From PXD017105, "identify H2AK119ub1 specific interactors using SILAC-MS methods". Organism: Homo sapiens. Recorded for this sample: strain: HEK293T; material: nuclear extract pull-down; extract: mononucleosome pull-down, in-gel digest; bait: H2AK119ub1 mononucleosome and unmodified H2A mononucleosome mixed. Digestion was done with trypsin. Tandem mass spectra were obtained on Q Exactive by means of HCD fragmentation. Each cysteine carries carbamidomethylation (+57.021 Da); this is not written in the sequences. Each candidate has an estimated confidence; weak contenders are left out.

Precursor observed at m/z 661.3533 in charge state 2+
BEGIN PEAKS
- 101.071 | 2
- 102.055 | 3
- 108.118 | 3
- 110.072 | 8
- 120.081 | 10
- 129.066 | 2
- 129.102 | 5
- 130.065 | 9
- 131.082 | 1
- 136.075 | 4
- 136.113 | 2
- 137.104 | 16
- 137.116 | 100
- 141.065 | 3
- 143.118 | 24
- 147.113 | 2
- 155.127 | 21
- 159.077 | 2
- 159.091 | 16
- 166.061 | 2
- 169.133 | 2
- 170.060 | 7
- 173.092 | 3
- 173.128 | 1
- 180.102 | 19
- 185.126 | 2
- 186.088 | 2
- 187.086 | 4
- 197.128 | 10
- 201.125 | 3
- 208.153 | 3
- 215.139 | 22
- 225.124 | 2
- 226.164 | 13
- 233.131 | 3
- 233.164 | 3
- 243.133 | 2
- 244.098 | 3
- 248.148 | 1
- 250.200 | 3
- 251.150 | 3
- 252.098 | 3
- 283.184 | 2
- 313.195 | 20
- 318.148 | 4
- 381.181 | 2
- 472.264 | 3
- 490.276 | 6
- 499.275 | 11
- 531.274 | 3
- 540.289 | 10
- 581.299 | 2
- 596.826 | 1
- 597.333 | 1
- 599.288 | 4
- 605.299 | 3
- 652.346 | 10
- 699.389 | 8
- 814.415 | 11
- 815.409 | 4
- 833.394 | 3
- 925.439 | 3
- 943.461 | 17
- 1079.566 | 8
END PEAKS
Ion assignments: 102.055 -> a(1), 137.116 -> y(1)-H2O, 155.127 -> y(1), 159.091 -> immonium W, 208.153 -> y(2)-H2O, 215.139 -> a(2), 225.124 -> b(2)-H2O, 226.164 -> y(2), 243.133 -> b(2), 313.195 -> y(3), 490.276 -> b(4)-H2O, 499.275 -> y(4), 531.274 -> y(9)-H2O 2+, 540.289 -> y(9) 2+, 596.826 -> y(10) 2+, 597.333 -> y(10) 2+ 13C, 605.299 -> b(5)-H2O, 652.346 -> parent-H2O 2+, 699.389 -> y(6), 814.415 -> y(7), 925.439 -> y(8)-H2O, 943.461 -> y(8), 1079.566 -> y(9)
ID: ELK[Label:13C(6)15N(2)]EDSLWSAK[Label:13C(6)15N(2)]
Est. probability: 99%
Chemical formula: C46[13C]12H92N10[15N]4O20
Calculated mass: 1320.6896 Da
Error: +1.8 ppm
Explained intensity: 61%
Bonds covered: 9 of 10
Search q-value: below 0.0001
Protein's organism: Homo sapiens
Measured neutral mass: 1320.692 Da
Residues the ladder does not order: S6-L7